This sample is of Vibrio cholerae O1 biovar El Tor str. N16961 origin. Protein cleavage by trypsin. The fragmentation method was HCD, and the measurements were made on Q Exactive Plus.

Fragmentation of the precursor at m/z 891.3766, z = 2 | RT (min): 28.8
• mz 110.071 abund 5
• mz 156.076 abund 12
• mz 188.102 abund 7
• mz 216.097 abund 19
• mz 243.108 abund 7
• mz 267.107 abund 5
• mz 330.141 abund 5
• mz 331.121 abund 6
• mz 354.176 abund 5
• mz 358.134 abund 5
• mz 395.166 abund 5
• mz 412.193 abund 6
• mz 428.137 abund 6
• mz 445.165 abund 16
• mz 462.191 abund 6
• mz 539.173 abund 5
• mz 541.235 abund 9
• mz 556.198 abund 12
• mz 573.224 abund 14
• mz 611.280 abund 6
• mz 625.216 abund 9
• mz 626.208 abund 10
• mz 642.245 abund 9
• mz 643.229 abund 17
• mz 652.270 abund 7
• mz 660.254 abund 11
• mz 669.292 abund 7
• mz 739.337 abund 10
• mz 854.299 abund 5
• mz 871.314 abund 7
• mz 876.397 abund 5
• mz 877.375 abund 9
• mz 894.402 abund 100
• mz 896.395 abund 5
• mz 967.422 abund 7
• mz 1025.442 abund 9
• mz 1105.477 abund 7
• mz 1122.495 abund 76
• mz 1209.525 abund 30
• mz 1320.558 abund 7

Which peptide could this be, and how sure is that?
NTDNQSPMPQQEQQH (0.99)

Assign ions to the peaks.
immonium H: 110.071
y1: 156.076
a2: 188.102
b2: 216.097
internal NQ: 243.108
y2-NH3: 267.107
internal NQS: 330.141
b3: 331.121
internal PQQ: 354.176
internal DNQ: 358.134
y3-NH3: 395.166
y3: 412.193
b4-NH3: 428.137
b4: 445.165
y4: 541.235
b5-NH3: 556.198
b5: 573.224
internal PQQEQ: 611.280
b6-H2O: 642.245
b6-NH3: 643.229
y5-NH3: 652.270
b6: 660.254
y5: 669.292
internal PQQEQQ: 739.337
b8-NH3: 871.314
y7-H2O: 876.397
y7-NH3: 877.375
y7: 894.402
y8: 1025.442
y9-NH3: 1105.477
y9: 1122.495
y10: 1209.525
y11-NH3: 1320.558

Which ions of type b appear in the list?
b2, b3, b4, b5 and b6.

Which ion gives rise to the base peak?
m/z 894.402 is due to y7, that is, the last 7 residues (PQQEQQH), charge 1+.